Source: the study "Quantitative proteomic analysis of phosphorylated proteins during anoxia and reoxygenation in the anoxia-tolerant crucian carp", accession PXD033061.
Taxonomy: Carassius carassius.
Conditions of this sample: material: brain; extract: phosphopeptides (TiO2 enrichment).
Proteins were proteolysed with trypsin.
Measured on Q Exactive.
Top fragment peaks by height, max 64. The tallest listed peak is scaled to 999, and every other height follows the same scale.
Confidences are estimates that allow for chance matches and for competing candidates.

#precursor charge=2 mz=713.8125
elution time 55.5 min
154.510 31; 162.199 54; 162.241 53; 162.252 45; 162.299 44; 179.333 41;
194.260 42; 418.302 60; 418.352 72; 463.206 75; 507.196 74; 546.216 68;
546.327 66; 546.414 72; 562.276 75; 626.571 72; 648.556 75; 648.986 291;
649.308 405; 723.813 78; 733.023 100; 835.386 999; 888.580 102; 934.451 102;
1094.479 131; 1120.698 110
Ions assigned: 463.206 (y4), 562.276 (y5), 649.308 (y6), 835.386 (y7), 934.451 (y8), 1094.479 (y9)
Sequence: GSSTC(+57.02)VWSVC(+57.02)GAR
Est. probability: 0.99
Calculated monoisotopic mass: 1425.6129 Da | Intensity explained: 54% | Bond coverage: 6 of 12 | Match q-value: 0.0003 | Observed mass: 1425.610 Da | Residues the ladder does not order: G1-T4, C10-R13